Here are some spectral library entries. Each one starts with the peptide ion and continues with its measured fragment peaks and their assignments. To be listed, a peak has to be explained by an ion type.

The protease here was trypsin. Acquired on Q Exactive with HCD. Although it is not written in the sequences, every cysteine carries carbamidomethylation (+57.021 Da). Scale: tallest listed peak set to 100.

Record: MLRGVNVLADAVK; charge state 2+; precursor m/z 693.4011
129.10 54 y1-H2O
130.09 42 y1-NH3
147.11 94 y1
217.14 7 a2
245.13 5 b2
246.18 30 y2
258.11 5 internal ADA
300.16 15 internal LAD
317.22 32 y3
385.72 26 b7 2+
401.23 7 b3
432.25 8 y4
433.75 6 b8-NH3 2+
442.26 31 b8 2+
503.28 7 y5
535.29 33 b10 2+
671.36 8 b6
684.89 7 prec-NH3 2+
742.44 7 a7
770.43 58 b7
883.52 18 b8
954.55 17 b9
1069.58 100 b10
1140.62 74 b11
1239.69 46 b12
Reliability: high, 99%

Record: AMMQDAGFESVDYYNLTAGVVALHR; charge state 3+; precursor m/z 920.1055
203.09 36 b2
205.10 3 internal GF
228.13 4 internal NL
244.09 14 internal QD
251.10 4 internal DY-CO
260.11 23 internal MQ
277.12 4 internal FE
278.11 5 internal YN
279.10 3 internal DY
302.14 6 internal SVD
312.18 21 y2
315.13 4 internal QDA
334.13 10 b3
375.13 26 internal MQD
425.26 16 y3
431.18 3 internal ESVD
446.17 5 internal MQDA
496.30 29 y4
577.21 4 b5
595.37 39 y5
630.24 3 b6-H2O
631.23 3 b6-NH3
648.25 5 b6
694.43 9 y6
751.46 63 y7
822.49 65 y8
852.35 4 b8
889.46 5 y16 2+
923.54 100 y9
1036.63 32 y10
1056.03 10 y19 2+
1091.56 3 y20 2+
1140.54 4 y21-NH3 2+
1150.68 47 y11
1204.58 5 y22-NH3 2+
1213.08 4 y22 2+
1282.52 4 b12
1313.73 40 y12
1476.81 17 y13
1591.83 32 y14
1690.92 4 y15
1777.93 5 y16
Reliability: high, 99%

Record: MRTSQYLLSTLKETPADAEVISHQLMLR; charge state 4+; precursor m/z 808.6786
225.10 8 internal SH
227.17 9 internal LL
249.16 12 internal YL-CO
277.16 6 internal YL
284.12 15 internal PAD
288.20 27 y2
355.16 7 internal PADA
359.19 6 internal KET
399.23 18 y6 2+
419.24 10 y3
440.72 13 b7 2+
442.74 18 y7 2+
484.20 13 internal PADAE
497.26 7 b8 2+
499.28 8 y8 2+
532.33 15 y4
548.82 9 y9 2+
582.30 6 b10-H2O 2+
583.28 8 internal PADAEV
604.29 10 b5
648.86 8 y11 2+
660.39 34 y5
706.37 6 y12 2+
767.35 28 b6
776.42 19 b13 2+
790.42 47 y14 2+
797.45 42 y6
804.18 12 prec-H2O 4+
804.43 16 prec-H2O 4+ isotope
840.94 24 y15 2+
880.43 52 b7
884.48 100 y7
896.45 9 y16-H2O 2+
900.80 6 b24 3+
905.46 19 y16 2+
959.49 6 b17-H2O 2+
961.00 6 y17-NH3 2+
968.50 24 b17 2+
969.50 39 y17 2+
993.52 36 b8
997.56 67 y8
1004.01 11 b18 2+
1059.53 8 b19-H2O 2+
1062.54 6 b9-H2O
1068.54 36 b19 2+
1080.54 18 b9
1096.63 23 y9
1118.07 9 b20 2+
1153.60 6 a10
1163.59 9 b10-H2O
1164.58 8 b10-NH3
1181.60 25 b10
1225.67 14 y10
1294.68 36 b11
1411.73 8 y12
1579.81 13 y14
Reliability: high, 99%